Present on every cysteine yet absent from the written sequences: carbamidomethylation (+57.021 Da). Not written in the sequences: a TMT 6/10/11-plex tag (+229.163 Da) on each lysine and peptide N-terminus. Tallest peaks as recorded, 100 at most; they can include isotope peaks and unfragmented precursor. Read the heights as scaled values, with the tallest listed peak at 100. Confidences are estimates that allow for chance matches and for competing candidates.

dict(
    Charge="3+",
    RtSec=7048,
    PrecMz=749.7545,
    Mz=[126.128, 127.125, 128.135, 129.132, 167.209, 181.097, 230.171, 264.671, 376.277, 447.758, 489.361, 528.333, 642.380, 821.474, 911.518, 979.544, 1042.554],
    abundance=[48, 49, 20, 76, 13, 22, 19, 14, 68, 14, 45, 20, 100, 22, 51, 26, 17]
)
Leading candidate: NIANPTAMLLSASNMLK
How sure: 99%
Chemical formula: C92[13C]8H173N23[15N]2O28S2 | Theoretical neutral mass: 2246.2532 Da | Precursor mass error: -5.1 ppm | Explained intensity: 90% | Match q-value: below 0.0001 | Taxon: Danio rerio | Stretches of unproven order: N1-A3, P5-A7, S11-A12, S13-M15
Fragment matches:
m/z 376.28: y1
m/z 489.36: y2
m/z 821.47: y5
m/z 979.54: y7
m/z 528.33: b3
m/z 642.38: b4
m/z 911.52: b7
m/z 1042.55: b8
m/z 230.17: tag ion
m/z 126.13: tag reporter
m/z 127.13: tag reporter
m/z 128.14: tag reporter
m/z 129.13: tag reporter

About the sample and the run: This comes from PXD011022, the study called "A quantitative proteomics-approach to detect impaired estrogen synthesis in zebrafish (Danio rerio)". Organism(s): Danio rerio. The sample: material: testis; time: 21 days exposure. The proteins were cleaved with trypsin. The data come from Q Exactive.